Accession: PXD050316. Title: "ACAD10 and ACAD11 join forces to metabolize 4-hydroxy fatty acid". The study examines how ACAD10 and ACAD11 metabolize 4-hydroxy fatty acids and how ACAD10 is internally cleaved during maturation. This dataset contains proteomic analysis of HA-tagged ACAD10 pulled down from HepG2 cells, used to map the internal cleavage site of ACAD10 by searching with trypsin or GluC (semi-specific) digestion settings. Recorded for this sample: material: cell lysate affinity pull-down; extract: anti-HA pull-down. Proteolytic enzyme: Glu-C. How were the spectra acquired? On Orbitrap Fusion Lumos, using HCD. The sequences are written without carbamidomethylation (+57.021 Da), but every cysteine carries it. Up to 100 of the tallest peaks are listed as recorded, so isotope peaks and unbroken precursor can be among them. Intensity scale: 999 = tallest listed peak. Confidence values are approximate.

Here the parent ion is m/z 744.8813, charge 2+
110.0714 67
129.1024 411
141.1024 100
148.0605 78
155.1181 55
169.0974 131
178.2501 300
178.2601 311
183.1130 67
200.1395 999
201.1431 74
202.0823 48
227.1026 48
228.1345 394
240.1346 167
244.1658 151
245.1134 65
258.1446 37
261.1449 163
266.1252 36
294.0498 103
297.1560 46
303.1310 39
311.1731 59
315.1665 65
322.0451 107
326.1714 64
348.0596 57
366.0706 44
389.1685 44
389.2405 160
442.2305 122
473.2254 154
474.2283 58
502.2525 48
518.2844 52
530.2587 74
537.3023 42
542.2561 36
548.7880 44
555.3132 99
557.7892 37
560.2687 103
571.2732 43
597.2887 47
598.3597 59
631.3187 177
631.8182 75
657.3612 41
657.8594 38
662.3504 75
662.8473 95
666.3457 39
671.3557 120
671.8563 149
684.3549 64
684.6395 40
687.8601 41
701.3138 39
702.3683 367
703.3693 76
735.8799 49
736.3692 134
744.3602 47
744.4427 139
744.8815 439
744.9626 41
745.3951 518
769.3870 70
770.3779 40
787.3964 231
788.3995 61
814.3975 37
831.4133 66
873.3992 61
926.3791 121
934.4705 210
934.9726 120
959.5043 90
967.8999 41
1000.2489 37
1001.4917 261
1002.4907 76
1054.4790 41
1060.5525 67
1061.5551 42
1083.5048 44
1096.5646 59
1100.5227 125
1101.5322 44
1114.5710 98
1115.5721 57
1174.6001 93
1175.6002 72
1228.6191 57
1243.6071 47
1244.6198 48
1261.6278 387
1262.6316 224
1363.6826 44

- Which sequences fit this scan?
  NISNTKEPSEKLE
How sure: very strong

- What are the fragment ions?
  148.0605 is y(1), 261.1449 is y(2), 389.2405 is y(3), 518.2844 is y(4), 702.3683 is y(6), 831.4133 is y(7), 959.5043 is y(8), 1060.5525 is y(9), 1174.6001 is y(10), 1261.6278 is y(11), 631.3187 is y(11) 2+, 687.8601 is y(12) 2+, 228.1345 is b(2), 315.1665 is b(3), 530.2587 is b(5), 787.3964 is b(7), 1100.5227 is b(10), 1228.6191 is b(11), 671.3557 is b(12) 2+, 684.3549 is y(6)-H2O, 297.1560 is b(3)-H2O, 769.3870 is b(7)-H2O, 1083.5048 is b(10)-NH3, 542.2561 is b(10)-NH3 2+, 662.3504 is b(12)-H2O 2+, 662.8473 is b(12)-NH3 2+, 200.1395 is a(2), 735.8799 is p-H2O 2+, 736.3692 is p-NH3 2+, 744.8815 is p 2+, 202.0823 is internal SN, 227.1026 is internal EP, 240.1346 is internal KE-H2O, 258.1446 is internal KE, 303.1310 is internal SNT, 442.2305 is internal KEPS, 555.3132 is internal PSEKL, 201.1431 is a(2) isotope, 631.8182 is y(11) 2+ isotope, 671.8563 is b(12) 2+ isotope, 703.3693 is y(6) isotope, 788.3995 is b(7) isotope, 1061.5551 is y(9) isotope, 1101.5322 is b(10) isotope, 1175.6002 is y(10) isotope, 1262.6316 is y(11) isotope

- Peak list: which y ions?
  y1, y2, y3, y4, y6, y7, y8, y9, y10, y11 and y12.

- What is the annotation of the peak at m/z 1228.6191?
  That peak, m/z 1228.6191, is b(11): the first 11 residues (NISNTKEPSEK), charge 1+.